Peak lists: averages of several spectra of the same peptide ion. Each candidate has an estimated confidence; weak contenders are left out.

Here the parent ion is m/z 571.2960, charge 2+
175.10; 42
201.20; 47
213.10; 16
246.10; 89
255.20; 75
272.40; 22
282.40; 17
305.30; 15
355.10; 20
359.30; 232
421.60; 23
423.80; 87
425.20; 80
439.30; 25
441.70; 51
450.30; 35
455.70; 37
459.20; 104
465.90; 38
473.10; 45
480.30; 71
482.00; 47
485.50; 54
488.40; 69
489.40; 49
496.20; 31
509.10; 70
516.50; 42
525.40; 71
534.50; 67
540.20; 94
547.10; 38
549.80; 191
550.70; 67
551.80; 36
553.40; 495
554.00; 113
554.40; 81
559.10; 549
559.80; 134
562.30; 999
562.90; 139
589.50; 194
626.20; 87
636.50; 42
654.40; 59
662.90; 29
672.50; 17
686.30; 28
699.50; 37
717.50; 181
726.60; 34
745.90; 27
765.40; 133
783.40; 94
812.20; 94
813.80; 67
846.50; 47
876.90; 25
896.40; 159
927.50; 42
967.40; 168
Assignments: 175.10: y1, 246.10: y2, 359.30: y3, 488.40: y4, 589.50: y5, 717.50: y6, 846.50: y7, 423.80: y7²⁺, 459.20: y8²⁺, 425.20: b4, 553.40: b5, 654.40: b6, 783.40: b7, 896.40: b8, 967.40: b9, 699.50: y6-H2O, 765.40: b7-H2O, 562.30: p-H2O²⁺
Possible sequences:
1) Q[Gln->pyro-Glu]IAEQTEIAR 99%
Mods: cyclisation to pyroglutamate on Q1 | Molecular formula: C48H80N14O18 | Share of listed intensity explained: 53% | Bonds covered: 8 of 9 | Protein: Vacuolar-sorting protein snf7 (snf7, Q9P7F7) | Taxon: Schizosaccharomyces pombe | Order not shown by the fragments: Q1-I2

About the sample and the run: The analysed material came from Schizosaccharomyces pombe. Fragment ions were generated by CID. Fragment tolerance: 0.5 m/z.